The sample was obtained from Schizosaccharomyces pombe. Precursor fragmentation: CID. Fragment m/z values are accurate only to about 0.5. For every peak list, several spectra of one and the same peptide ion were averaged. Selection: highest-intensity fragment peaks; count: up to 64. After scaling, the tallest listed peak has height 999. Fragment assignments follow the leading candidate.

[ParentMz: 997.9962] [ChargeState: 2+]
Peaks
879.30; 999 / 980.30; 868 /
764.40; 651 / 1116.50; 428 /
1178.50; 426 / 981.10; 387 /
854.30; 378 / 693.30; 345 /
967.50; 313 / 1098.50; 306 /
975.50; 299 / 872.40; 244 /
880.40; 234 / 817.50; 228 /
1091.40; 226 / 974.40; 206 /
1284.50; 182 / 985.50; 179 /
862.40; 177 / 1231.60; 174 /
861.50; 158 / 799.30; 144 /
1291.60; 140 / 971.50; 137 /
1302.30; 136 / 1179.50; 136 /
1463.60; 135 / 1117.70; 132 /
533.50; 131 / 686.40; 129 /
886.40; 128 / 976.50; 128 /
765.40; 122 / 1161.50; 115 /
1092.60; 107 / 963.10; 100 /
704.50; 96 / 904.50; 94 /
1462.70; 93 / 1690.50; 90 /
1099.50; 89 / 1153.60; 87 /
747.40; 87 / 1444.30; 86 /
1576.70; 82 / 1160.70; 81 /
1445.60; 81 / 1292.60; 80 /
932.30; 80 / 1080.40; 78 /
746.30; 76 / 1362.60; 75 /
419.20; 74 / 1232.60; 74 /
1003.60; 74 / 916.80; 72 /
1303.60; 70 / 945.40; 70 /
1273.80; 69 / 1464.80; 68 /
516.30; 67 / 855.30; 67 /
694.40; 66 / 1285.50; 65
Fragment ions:
516.30: y5-17
686.40: b7-18
693.30: y6
694.40: y6 iso1
704.50: b7
746.30: y7-18
747.40: y7-17
764.40: y7
765.40: y7 iso1
799.30: b8-18
817.50: b8
862.40: y8-17
879.30: y8
880.40: y8 iso1
886.40: b9-18
904.50: b9
974.40: y9-18
975.50: a10 or y9-17
985.50: b10-18
1003.60: b10
1091.40: y10
1092.60: y10 iso1
1098.50: b11-18
1099.50: b11-18 iso1
1116.50: b11
1117.70: b11 iso1
1161.50: y11-17
1178.50: y11
1179.50: y11 iso1
1231.60: b12
1232.60: b12 iso1
1273.80: y12-18
1284.50: b13-18
1285.50: b13-18 iso1
1291.60: y12
1292.60: y12 iso1
1362.60: y13
1462.70: b14
1463.60: y14
1576.70: y15 or b15
Sequence: EFAAITALSVLDAC[Carbamidomethyl]NNGTK - 99%
Molecular formula: C85H139N23O30S
Theoretical neutral mass: 1993.9779 Da
Explained intensity: 65%
Source protein: RNA cytidine acetyltransferase (nat10, P87115)
Position in protein: 783-801
Taxon: Schizosaccharomyces pombe